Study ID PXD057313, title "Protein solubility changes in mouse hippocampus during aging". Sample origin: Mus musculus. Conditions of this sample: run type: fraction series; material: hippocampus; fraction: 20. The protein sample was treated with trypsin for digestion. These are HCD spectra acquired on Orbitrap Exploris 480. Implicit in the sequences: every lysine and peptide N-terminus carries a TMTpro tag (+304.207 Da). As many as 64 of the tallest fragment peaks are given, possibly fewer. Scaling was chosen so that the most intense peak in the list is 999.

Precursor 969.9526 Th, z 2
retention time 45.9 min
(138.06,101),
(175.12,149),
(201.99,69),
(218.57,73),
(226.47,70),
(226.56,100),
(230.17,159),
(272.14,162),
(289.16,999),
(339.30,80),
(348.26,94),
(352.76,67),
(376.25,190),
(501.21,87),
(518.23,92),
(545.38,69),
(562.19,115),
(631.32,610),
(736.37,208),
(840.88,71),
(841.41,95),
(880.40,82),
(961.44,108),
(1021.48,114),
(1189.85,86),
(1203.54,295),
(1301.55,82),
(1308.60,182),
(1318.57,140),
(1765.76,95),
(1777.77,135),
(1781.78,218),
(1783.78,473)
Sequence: ANMDNGNATDINDNR (0.99)
Precursor mass error: +4.4 ppm | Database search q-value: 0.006 | From protein: Kinesin heavy chain isoform 5A (Kif5a, P33175)
Peak assignments: [(175.12, "y1"), (289.16, "y2"), (518.23, "y4"), (631.32, "y5"), (1203.54, "y11"), (1318.57, "y12"), (376.25, "b1"), (736.37, "b4"), (1021.48, "b7"), (1308.60, "b10"), (272.14, "y2-NH3"), (501.21, "y4-NH3"), (1301.55, "y12-NH3"), (348.26, "a1"), (961.44, "precursor-NH3 2+")]